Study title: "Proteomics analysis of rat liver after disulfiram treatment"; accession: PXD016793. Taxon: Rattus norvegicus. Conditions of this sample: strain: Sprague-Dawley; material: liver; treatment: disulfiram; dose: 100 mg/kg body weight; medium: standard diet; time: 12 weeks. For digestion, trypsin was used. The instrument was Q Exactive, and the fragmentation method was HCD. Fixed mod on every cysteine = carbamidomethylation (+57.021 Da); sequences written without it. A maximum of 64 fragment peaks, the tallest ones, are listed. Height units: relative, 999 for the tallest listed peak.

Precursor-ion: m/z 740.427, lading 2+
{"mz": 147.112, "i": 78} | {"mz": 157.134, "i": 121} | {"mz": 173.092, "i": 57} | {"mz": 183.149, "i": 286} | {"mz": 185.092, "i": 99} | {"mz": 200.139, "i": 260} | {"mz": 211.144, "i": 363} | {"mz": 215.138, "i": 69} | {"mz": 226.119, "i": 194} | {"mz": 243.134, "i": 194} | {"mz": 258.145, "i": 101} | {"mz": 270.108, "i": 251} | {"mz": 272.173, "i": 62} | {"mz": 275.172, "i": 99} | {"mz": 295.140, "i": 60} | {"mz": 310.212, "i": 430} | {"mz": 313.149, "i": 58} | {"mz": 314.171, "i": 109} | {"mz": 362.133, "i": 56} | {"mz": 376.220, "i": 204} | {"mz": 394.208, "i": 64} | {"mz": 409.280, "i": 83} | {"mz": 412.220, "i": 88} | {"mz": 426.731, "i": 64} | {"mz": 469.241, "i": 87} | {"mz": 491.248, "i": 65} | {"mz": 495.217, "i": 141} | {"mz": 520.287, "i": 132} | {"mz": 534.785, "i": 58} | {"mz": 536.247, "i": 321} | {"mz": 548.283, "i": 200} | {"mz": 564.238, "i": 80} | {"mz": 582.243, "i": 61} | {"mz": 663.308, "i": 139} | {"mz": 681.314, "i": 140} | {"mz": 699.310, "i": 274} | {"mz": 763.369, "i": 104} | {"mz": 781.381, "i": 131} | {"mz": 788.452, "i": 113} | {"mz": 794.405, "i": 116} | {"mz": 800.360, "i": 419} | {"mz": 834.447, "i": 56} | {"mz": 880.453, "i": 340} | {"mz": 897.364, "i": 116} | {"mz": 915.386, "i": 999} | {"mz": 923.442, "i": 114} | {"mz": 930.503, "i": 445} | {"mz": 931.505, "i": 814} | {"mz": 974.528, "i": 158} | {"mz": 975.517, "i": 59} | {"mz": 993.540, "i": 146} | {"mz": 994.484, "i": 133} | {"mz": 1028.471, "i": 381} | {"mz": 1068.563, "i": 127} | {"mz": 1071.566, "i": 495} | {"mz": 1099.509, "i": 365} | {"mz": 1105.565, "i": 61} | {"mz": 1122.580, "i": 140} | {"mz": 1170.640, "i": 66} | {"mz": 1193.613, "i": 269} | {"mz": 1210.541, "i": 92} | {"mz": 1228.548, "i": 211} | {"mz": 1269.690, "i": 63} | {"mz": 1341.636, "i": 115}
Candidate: PIVVPGDVIVSAEGK, 0.70; else none of these, 0.30
Precursor neutral mass: 1478.839 Da
Fragment assignments:
| m/z | ion |
|---|---|
| 147.112 | y1 |
| 183.149 | a2 |
| 211.144 | b2 |
| 310.212 | b3 |
| 409.280 | b4 |
| 491.248 | y5 |
| 974.528 | y10 |
| 1071.566 | y11 |
| 1170.640 | y12 |
| 1269.690 | y13 |